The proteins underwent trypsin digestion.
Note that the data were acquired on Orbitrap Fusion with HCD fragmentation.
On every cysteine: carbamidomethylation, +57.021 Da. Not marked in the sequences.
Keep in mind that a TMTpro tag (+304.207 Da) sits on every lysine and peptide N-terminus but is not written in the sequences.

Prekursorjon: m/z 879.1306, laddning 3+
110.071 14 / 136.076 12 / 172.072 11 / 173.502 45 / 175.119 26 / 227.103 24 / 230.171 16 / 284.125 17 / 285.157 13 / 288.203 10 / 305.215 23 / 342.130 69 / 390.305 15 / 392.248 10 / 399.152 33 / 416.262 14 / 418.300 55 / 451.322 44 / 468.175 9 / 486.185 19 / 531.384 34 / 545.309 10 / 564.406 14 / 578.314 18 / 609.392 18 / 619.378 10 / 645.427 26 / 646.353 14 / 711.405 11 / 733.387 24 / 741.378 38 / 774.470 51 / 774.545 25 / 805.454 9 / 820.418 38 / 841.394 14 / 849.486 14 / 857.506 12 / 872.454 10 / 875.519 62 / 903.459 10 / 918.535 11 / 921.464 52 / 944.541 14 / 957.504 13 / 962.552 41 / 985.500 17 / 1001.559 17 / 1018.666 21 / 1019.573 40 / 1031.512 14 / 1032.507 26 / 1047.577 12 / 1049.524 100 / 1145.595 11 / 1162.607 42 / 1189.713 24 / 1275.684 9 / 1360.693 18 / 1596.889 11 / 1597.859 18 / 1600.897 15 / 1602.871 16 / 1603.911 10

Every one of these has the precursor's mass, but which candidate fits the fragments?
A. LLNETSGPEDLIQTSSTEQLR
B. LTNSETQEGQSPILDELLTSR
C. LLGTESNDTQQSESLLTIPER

LLNETSGPEDLIQTSSTEQLR, option A.

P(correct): 99%
Peak labels:
m/z 175.119: y1
m/z 227.103: int PE
m/z 284.125: int GPE
m/z 288.203: y2
m/z 305.215: whole tag
m/z 342.130: int PED
m/z 390.305: a1
m/z 399.152: int GPED
m/z 416.262: y3
m/z 418.300: b1
m/z 531.384: b2
m/z 545.309: y4
m/z 645.427: b3
m/z 646.353: y5
m/z 733.387: y6
m/z 774.470: b4
m/z 820.418: y7
m/z 857.506: b5-H2O
m/z 875.519: b5
m/z 903.459: y8-H2O
m/z 921.464: y8
m/z 944.541: b6-H2O
m/z 962.552: b6
m/z 1001.559: b7-H2O
m/z 1019.573: b7
m/z 1031.512: y9-H2O
m/z 1032.507: y9-NH3
m/z 1049.524: y9
m/z 1162.607: y10
m/z 1275.684: y11
m/z 1360.693: b10
Probable co-eluting peptide: SGEYPFPLIK (2+), giving y1 451.322, y2 564.406, b3 578.314, b4 741.378, y4 774.545, b6 985.500, y6 1018.666